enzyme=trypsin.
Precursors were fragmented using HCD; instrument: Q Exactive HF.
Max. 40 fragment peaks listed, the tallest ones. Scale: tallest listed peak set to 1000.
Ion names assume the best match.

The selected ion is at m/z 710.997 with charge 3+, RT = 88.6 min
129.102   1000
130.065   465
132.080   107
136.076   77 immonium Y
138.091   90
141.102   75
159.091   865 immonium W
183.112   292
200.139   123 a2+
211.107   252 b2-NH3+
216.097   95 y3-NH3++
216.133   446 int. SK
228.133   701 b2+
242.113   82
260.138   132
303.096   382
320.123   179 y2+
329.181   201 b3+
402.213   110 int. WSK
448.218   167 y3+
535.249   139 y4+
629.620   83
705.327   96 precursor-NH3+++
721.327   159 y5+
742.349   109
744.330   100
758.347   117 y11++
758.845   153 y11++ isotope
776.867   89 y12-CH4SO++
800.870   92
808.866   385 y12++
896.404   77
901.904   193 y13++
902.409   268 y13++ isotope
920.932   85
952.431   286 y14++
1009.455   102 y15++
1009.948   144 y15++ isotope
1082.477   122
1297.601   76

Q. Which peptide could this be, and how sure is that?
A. LNTWTYRWM(ox)AAWSKWD 0.99

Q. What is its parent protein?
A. Ammonia-monooxygenase subunit A (amoA, F4N9Y5), residues 201 to 216.

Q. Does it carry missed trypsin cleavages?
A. Yes, 2: after R7 and K14.

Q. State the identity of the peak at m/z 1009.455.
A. m/z 1009.455: y15++, the last 15 residues (NTWTYRWMAAWSKWD), charge 2+.